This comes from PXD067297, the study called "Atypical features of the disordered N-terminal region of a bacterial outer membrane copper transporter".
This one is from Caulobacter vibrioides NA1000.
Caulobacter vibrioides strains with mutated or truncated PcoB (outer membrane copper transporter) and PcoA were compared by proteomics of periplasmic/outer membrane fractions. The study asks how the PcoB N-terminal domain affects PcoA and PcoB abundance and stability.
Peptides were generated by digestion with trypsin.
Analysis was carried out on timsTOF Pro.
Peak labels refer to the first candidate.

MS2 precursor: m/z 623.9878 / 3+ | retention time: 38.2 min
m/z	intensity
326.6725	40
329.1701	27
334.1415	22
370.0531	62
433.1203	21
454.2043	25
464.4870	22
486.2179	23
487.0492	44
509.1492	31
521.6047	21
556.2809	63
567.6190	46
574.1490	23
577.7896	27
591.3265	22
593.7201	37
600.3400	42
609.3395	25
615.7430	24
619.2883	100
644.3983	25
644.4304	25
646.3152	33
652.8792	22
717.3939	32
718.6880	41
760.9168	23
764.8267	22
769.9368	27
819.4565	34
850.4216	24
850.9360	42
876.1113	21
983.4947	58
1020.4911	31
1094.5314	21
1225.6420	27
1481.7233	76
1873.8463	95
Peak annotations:
  326.67 y5++
  556.28 y9++
  646.32 b7
  850.42 y15++
  983.49 y8
  1094.53 y9-NH3
  1481.72 y13
Best match: AVAFGEALQPSFKDYAR, very likely, 90%
Modified residues: none | Chemical formula: C86H128N22O25 | Calculated mass: 1868.9421 Da | Precursor mass error: -0.3 ppm | Backbone bonds with an ion: 6 of 16 | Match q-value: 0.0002 | Taxon: Caulobacter vibrioides | Neutral mass: 1868.942 Da | Order not fixed by the main ion series: A1-V2, A3-F4, G5-A7, P10-F12, K13-R17